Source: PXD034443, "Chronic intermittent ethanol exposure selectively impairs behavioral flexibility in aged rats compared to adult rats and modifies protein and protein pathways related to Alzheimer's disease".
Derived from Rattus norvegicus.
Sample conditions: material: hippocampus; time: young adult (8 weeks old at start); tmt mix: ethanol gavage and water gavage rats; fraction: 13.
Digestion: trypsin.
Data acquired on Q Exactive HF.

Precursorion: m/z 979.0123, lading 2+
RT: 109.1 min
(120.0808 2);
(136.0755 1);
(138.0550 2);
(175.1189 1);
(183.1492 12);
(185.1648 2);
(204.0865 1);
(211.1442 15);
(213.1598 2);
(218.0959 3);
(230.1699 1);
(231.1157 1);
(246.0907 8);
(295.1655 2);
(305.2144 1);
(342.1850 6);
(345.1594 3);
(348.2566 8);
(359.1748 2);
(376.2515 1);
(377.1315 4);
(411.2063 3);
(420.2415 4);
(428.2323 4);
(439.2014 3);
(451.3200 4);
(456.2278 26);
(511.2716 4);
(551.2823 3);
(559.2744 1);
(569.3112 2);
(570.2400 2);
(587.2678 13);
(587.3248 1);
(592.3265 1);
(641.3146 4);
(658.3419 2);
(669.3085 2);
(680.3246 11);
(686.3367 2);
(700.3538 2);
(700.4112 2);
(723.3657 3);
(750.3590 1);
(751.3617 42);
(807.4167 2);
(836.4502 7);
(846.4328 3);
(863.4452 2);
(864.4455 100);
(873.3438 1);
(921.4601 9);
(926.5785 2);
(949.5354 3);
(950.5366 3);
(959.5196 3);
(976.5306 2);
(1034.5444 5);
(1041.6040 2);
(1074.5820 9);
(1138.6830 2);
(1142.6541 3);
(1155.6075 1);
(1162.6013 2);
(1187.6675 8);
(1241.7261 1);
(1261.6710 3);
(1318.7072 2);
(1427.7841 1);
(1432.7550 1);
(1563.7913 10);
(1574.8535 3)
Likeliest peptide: (tmtpro)-DMEALLPLMNMVIY [confident, 99%]
Modifications: a TMTpro tag on the N-terminus
Theoretical neutral mass: 1956.0095 Da
Intensity explained: 75%
Peptide ends: one end was not made by the enzyme
Residues the ladder does not order: L6-P7, I13-Y14
Fragment ions:
136.0755 Y immonium
183.1492 internal LP-CO
185.1648 internal VI-CO
211.1442 internal LP
213.1598 internal VI
218.0959 internal MN-CO
231.1157 internal MV
246.0907 internal MN
295.1655 y2
305.2144 cleaved tag
342.1850 internal PLM
345.1594 internal NMV
359.1748 internal LMN
377.1315 internal MNM
420.2415 b1
456.2278 internal PLMN
551.2823 b2
587.2678 internal PLMNM
680.3246 b3
686.3367 internal PLMNMV
723.3657 a4
751.3617 b4
836.4502 a5
846.4328 b5-H2O
864.4455 b5
959.5196 b6-H2O
1074.5820 b7
1187.6675 b8
1318.7072 b9
1432.7550 b10
1563.7913 b11